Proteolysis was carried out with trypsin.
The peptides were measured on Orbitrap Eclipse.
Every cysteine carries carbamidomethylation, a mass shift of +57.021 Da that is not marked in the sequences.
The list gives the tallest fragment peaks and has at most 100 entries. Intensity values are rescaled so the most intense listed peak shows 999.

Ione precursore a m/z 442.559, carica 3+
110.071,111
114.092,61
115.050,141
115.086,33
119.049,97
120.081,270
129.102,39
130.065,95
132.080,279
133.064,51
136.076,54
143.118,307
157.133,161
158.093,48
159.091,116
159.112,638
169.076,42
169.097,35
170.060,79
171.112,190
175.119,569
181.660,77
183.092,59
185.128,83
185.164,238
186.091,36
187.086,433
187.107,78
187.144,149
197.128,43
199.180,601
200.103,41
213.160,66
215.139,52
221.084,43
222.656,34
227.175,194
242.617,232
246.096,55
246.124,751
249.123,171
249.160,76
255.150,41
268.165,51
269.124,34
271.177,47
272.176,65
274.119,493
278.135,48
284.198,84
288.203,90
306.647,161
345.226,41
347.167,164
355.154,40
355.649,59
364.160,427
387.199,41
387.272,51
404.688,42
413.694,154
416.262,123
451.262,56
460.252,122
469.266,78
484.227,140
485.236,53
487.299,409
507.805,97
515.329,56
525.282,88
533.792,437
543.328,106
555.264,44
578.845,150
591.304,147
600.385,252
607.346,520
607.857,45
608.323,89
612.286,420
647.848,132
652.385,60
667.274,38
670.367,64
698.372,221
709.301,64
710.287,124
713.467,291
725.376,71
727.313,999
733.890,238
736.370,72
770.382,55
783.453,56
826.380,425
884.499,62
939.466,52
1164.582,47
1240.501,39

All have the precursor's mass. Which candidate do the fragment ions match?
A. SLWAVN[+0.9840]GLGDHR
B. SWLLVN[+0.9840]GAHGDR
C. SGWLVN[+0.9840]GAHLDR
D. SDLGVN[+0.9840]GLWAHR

B - SWLLVN[+0.9840]GAHGDR.

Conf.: 99%
Fragment assignments:
175.119  y1+ +R
347.167  y3+ +GD
484.227  y4+ +H
242.617  y4++
555.264  y5+ +A
278.135  y5++
612.286  y6+ +G
306.647  y6++
727.313  y7+ +N[+0.9840]
364.160  y7++
826.380  y8+ +V
413.694  y8++
939.466  y9+ +L
274.119  b2+ +SW
387.199  b3+ +L
158.093  y1-NH3+
709.301  y7-H2O+
710.287  y7-NH3+
355.154  y7-H2O++
355.649  y7-NH3++
404.688  y8-H2O++
246.124  a2+
110.071  H immonium
159.091  W immonium